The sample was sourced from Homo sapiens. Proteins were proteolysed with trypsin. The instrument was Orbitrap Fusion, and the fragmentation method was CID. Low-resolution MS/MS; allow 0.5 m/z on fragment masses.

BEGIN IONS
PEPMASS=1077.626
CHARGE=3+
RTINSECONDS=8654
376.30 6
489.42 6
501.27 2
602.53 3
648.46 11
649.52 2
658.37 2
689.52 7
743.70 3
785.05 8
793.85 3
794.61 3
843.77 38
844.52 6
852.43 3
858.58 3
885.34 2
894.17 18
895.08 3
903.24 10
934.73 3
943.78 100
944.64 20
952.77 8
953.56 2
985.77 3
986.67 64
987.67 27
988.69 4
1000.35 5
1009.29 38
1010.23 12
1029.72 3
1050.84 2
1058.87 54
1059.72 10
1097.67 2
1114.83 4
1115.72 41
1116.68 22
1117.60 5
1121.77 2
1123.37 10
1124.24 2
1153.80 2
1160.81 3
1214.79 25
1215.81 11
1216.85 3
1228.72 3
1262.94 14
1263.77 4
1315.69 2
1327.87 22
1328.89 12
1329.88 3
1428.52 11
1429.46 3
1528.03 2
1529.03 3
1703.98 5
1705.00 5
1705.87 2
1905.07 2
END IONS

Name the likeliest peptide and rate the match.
{"(+229.16)-AVTFPLGNAQSSTTVTVLVEPTVSLIK(+229.16)": 0.99}

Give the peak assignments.
376.30 y1, 489.42 y2, 501.27 b3, 602.53 y3, 648.46 b4, 649.52 b4 13C, 689.52 y4, 843.77 b15-18^2, 852.43 b15^2, 858.58 b6, 894.17 b16-18^2, 903.24 b16^2, 943.78 b17-18^2, 952.77 b17^2, 986.67 y7, 987.67 y7 13C, 1009.29 b18^2, 1029.72 b8, 1058.87 b19^2, 1097.67 y8-18, 1115.72 y8, 1116.68 y8 13C, 1123.37 b20^2, 1214.79 y9, 1215.81 y9 13C, 1228.72 b10, 1262.94 b23-18^2, 1315.69 b11, 1327.87 y10, 1328.89 y10 13C, 1428.52 b26^2, 1528.03 y12, 1529.03 y12 13C, 1703.98 b15, 1705.00 b15 13C

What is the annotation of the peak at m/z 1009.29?
Ion b18^2 is the peak at m/z 1009.29: the first 18 residues (AVTFPLGNAQSSTTVTVL), charge 2+.

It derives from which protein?
Nectin-3 (NECTIN3, Q9NQS3), residues 150 to 176.

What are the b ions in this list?
b3, b4, b6, b8, b10, b11, b15, b16, b17, b18, b19, b20 and b26.

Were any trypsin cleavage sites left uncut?
Count: 0.